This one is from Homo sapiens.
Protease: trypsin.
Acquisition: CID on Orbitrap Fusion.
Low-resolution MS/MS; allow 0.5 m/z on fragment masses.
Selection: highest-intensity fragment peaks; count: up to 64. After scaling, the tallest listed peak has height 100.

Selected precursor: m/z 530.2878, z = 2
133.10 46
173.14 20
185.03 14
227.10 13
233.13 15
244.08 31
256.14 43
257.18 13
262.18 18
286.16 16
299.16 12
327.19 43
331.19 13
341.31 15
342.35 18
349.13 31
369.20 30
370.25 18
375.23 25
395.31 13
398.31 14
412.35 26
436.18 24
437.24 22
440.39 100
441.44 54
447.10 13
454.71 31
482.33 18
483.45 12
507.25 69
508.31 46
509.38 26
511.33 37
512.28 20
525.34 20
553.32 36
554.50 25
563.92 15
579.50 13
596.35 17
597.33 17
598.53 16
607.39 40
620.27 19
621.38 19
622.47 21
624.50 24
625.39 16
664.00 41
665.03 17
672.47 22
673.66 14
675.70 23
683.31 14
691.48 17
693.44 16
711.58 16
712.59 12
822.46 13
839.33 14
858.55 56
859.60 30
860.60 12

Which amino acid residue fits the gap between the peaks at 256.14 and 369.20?
That is a gap of 113.06, so it matches leucine or isoleucine (L/I) (residue mass 113.08).

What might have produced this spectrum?
1. LAALALASSEN, 0.99

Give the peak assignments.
{"y1": 133.10, "b2": 185.03, "b3": 256.14, "y2": 262.18, "a4": 341.31, "y3": 349.13, "b4": 369.20, "a5": 412.35, "y4": 436.18, "b5": 440.39, "y5": 507.25, "b6": 553.32, "y6": 620.27, "b7": 624.50, "y7": 691.48, "b8-H2O": 693.44, "b8": 711.58}

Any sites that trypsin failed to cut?
There are none.

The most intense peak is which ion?
m/z 440.39 is due to b5, that is, the first 5 residues (LAALA), charge 1+.

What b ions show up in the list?
b2, b3, b4, b5, b6, b7 and b8.